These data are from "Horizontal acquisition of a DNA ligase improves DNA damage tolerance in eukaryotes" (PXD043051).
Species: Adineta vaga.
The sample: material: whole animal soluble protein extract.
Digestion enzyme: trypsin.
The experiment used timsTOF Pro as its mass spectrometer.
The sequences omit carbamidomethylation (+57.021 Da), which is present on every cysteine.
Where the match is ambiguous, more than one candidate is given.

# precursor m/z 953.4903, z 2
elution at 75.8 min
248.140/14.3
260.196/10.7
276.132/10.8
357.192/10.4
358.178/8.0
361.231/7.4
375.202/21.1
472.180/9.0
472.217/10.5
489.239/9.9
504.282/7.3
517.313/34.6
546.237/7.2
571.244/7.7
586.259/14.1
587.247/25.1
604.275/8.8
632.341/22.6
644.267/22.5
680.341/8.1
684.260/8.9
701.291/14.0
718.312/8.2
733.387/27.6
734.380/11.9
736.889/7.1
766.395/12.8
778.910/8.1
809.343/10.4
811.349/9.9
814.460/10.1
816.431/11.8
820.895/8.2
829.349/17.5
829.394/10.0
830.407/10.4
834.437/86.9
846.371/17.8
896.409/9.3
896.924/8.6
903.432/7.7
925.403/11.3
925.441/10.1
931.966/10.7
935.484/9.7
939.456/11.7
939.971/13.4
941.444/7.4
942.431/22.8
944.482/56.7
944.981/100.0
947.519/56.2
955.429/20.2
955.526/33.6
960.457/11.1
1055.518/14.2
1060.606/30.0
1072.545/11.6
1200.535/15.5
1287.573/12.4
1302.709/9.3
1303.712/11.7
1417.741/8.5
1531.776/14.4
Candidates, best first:
1. QFVNDGGQLITTDWALK 50%
2. QFVNDGGQIITTDWALK 50%
Neutral mass: 1904.966 Da
Annotation (first sequence):
260.196: y2
517.313: y4
632.341: y5
733.387: y6
834.437: y7
947.519: y8
1060.606: y9
1302.709: y12
1417.741: y13
1531.776: y14
766.395: y14++
276.132: b2
375.202: b3
489.239: b4
604.275: b5
718.312: b7
846.371: b8
1072.545: b10
816.431: y7-H2O
357.192: b3-H2O
358.178: b3-NH3
472.217: b4-NH3
586.259: b5-H2O
587.247: b5-NH3
644.267: b6-NH3
701.291: b7-NH3
829.349: b8-NH3
941.444: b9-H2O
942.431: b9-NH3
1055.518: b10-NH3
248.140: a2
944.482: p-H2O++
944.981: p-NH3++
1303.712: y12 isotope